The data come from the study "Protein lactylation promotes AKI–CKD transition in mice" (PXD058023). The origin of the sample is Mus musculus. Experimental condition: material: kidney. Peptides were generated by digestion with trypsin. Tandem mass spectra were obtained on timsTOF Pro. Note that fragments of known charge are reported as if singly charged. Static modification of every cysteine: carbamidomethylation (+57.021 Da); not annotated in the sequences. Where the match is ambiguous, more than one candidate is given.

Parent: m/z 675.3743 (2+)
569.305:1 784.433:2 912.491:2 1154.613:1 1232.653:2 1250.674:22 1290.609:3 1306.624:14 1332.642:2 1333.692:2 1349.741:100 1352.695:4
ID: VPELQK[+86.0368]FFQK (35%)
Neutral mass: 1348.734 Da
Explained peaks:
569.305: y4
1250.674: y9
1232.653: y9-H2O
1349.741: precursor